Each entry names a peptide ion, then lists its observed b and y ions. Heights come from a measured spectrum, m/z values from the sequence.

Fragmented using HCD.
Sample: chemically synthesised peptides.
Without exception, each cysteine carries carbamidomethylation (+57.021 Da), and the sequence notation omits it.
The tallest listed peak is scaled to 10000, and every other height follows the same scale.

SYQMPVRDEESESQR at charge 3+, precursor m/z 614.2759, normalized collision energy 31
[979.396] 114 "y8"
[864.369] 428 "y7"
[862.424] 70 "b7"
[795.862] 9150 "y13++"
[735.327] 488 "y6"
[731.833] 9395 "y12++"
[706.323] 178 "b6"
[666.313] 10000 "y11++"
[618.272] 191 "b10++"
[617.787] 275 "y10++"
[606.284] 1543 "y5"
[519.252] 276 "y4"
[510.202] 379 "b4"
[390.210] 585 "y3"
[379.161] 3445 "b3"
[303.178] 193 "y2"
[251.103] 3838 "b2"
[175.119] 3660 "y1"

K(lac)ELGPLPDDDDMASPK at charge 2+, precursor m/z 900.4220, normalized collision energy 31
[1470.678] 1193 "y14"
[1357.594] 3999 "y13"
[1300.573] 3015 "y12"
[1267.569] 113 "b11"
[1203.520] 291 "y11"
[1152.542] 64 "b10"
[1090.436] 10000 "y10"
[993.383] 887 "y9"
[878.356] 735 "y8"
[778.843] 104 "b14++"
[763.329] 529 "y7"
[735.843] 720 "y14++"
[710.408] 637 "b6"
[650.790] 234 "y12++"
[648.302] 671 "y6"
[597.324] 86 "b5"
[545.721] 2330 "y10++"
[533.275] 1570 "y5"
[519.261] 290 "b9++"
[500.271] 1105 "b4"
[443.250] 4712 "b3"
[402.235] 826 "y4"
[330.166] 7388 "b2"
[244.166] 2397 "y2"
[147.113] 1758 "y1"

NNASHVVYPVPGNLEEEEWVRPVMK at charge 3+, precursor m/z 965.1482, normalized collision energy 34
[1812.895] 3748 "y15"
[1715.842] 1062 "y14"
[1658.821] 515 "y13"
[1544.778] 1274 "y12"
[1431.694] 3872 "y11"
[1349.660] 844 "b13"
[1302.651] 3682 "y10"
[1297.657] 713 "y22++"
[1235.617] 378 "b12"
[1173.609] 3137 "y9"
[1086.543] 1117 "y18++"
[1081.542] 5034 "b10"
[1044.566] 2515 "y8"
[1005.012] 602 "y17++"
[982.474] 922 "b9"
[956.485] 1132 "y16++"
[915.523] 2644 "y7"
[906.951] 4678 "y15++"
[885.421] 10000 "b8"
[858.425] 1609 "y14++"
[729.444] 1866 "y6"
[722.358] 9409 "b7"
[630.376] 3474 "y5"
[623.290] 7803 "b6"
[524.221] 4797 "b5"
[491.741] 1065 "b9++"
[474.274] 2568 "y4"
[458.265] 493 "y7++"
[443.214] 956 "b8++"
[387.162] 690 "b4"
[312.148] 483 "b6++"
[300.130] 795 "b3"
[278.153] 1555 "y2"
[229.093] 1453 "b2"
[147.113] 1832 "y1"

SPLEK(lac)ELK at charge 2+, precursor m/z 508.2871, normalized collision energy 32
[928.535] 723 "y7"
[869.461] 344 "b7"
[831.482] 5923 "y6"
[718.398] 5215 "y5"
[627.335] 686 "b5"
[589.356] 2339 "y4"
[464.771] 9497 "y7++"
[416.245] 288 "y6++"
[389.239] 1113 "y3"
[378.692] 810 "b6++"
[298.176] 1110 "b3"
[295.181] 4492 "y4++"
[260.197] 2576 "y2"
[185.092] 3350 "b2"
[147.113] 10000 "y1"

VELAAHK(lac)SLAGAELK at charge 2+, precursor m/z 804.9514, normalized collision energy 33
[1462.790] 852 "b14"
[1349.706] 4431 "b13"
[1220.663] 1368 "b12"
[1021.568] 7427 "b9"
[908.484] 8857 "b8"
[755.417] 640 "y14++"
[701.419] 5332 "y7"
[610.835] 746 "b12++"
[588.335] 2898 "y6"
[389.239] 1479 "y3"
[342.202] 4470 "b3"
[260.197] 9453 "y2"
[229.118] 2502 "b2"
[147.113] 10000 "y1"

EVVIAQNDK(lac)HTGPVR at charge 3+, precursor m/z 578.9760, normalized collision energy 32
[1307.659] 32 "b11"
[1294.650] 559 "y11"
[1223.613] 181 "y10"
[1095.554] 2455 "y9"
[981.511] 1182 "y8"
[866.484] 1476 "y7"
[803.439] 127 "y14++"
[754.409] 1405 "b7"
[753.905] 1536 "y13++"
[731.370] 209 "b13++"
[704.371] 4404 "y12++"
[666.368] 2576 "y6"
[647.829] 10000 "y11++"
[612.310] 2729 "y10++"
[548.281] 1702 "y9++"
[529.309] 2839 "y5"
[491.259] 789 "y8++"
[441.271] 915 "b4"
[433.746] 752 "y7++"
[428.262] 2493 "y4"
[371.240] 1004 "y3"
[333.688] 50 "y6++"
[328.187] 2277 "b3"
[229.118] 7124 "b2"
[175.119] 5522 "y1"

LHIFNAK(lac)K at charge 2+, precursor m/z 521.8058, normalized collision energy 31
[929.520] 354 "y7"
[896.499] 99 "b7"
[792.461] 5200 "y6"
[696.383] 185 "b6"
[679.377] 3262 "y5"
[532.309] 713 "y4"
[465.264] 4741 "y7++"
[448.753] 239 "b7++"
[418.266] 863 "y3"
[364.234] 1670 "b3"
[347.229] 1245 "y2"
[313.176] 75 "b5++"
[251.150] 10000 "b2"
[147.113] 1821 "y1"

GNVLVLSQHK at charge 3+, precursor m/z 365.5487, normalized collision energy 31
[923.567] 29 "y8"
[824.499] 428 "y7"
[711.415] 4438 "y6"
[612.346] 10000 "y5"
[519.309] 294 "y9++"
[499.262] 9844 "y4"
[462.287] 2360 "y8++"
[412.753] 3145 "y7++"
[412.230] 535 "y3"
[384.224] 116 "b4"
[356.211] 5146 "y6++"
[306.677] 2734 "y5++"
[284.172] 2759 "y2"
[271.140] 947 "b3"
[250.135] 1042 "y4++"
[172.072] 5996 "b2"
[147.113] 2255 "y1"

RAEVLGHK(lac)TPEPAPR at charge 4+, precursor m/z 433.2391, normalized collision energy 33
[1064.585] 116 "b9"
[963.537] 147 "b8"
[763.421] 2089 "b7"
[666.357] 100 "y6"
[645.844] 259 "b11++"
[626.362] 1643 "b6"
[569.341] 505 "b5"
[569.304] 63 "y5"
[532.796] 3838 "b9++"
[482.272] 3093 "b8++"
[456.257] 2505 "b4"
[440.262] 10000 "y4"
[387.884] 102 "b10+++"
[382.214] 623 "b7++"
[357.188] 2345 "b3"
[355.533] 87 "b9+++"
[343.209] 1315 "y3"
[313.685] 67 "b6++"
[285.174] 33 "b5++"
[272.172] 2527 "y2"
[255.145] 2120 "b7+++"
[228.146] 243 "b2"
[220.634] 1481 "y4++"
[175.119] 1556 "y1"
[172.108] 26 "y3++"
[136.589] 38 "y2++"

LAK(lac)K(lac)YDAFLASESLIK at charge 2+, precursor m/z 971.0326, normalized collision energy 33
[1556.821] 3560 "y13"
[1356.705] 10000 "y12"
[1194.641] 2391 "b9"
[1193.641] 3713 "y11"
[1078.614] 3701 "y10"
[1007.577] 3364 "y9"
[860.509] 2469 "y8"
[747.425] 3225 "y7"
[676.388] 2473 "y6"
[585.361] 1917 "b4"
[541.282] 1120 "b8++"
[460.313] 2664 "y4"
[385.245] 9048 "b3"
[373.281] 1720 "y3"
[260.197] 1353 "y2"
[185.128] 4663 "b2"
[147.113] 5244 "y1"

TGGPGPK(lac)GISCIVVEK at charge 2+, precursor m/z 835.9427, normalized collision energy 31
[1524.773] 496 "b15"
[1358.735] 1427 "y12"
[1296.662] 601 "b13"
[1004.544] 1780 "y9"
[924.479] 215 "b10"
[834.439] 829 "y7"
[785.419] 3750 "y15++"
[756.908] 10000 "y14++"
[679.871] 7588 "y12++"
[667.341] 1930 "b7"
[474.292] 1886 "y4"
[467.225] 1081 "b6"
[375.224] 6509 "y3"
[370.172] 1417 "b5"
[313.151] 1891 "b4"
[276.155] 5830 "y2"
[216.098] 2612 "b3"
[159.076] 3213 "b2"
[147.113] 7466 "y1"

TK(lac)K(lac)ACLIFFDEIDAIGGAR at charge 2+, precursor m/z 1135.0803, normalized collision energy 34
[1536.806] 903 "y14"
[1423.722] 2576 "y13"
[1368.687] 10000 "b10"
[1310.638] 6572 "y12"
[1163.569] 2778 "y11"
[1016.501] 1825 "y10"
[901.474] 3340 "y9"
[772.431] 1434 "y8"
[659.347] 1483 "y7"
[573.324] 1130 "b4"
[544.320] 6030 "y6"
[502.287] 4719 "b3"
[473.283] 1615 "y5"
[360.199] 3127 "y4"
[303.178] 1912 "y3"
[302.171] 4482 "b2"
[175.119] 3193 "y1"

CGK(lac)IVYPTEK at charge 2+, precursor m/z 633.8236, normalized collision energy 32
[1106.609] 883 "y9"
[1049.588] 450 "y8"
[849.472] 4539 "y7"
[736.388] 3875 "y6"
[637.319] 4282 "y5"
[630.328] 89 "b5"
[560.771] 919 "b9++"
[525.297] 520 "y8++"
[474.256] 10000 "y4"
[418.175] 121 "b3"
[377.203] 1334 "y3"
[319.163] 43 "y5++"
[276.155] 1089 "y2"
[218.059] 53 "b2"
[147.113] 2440 "y1"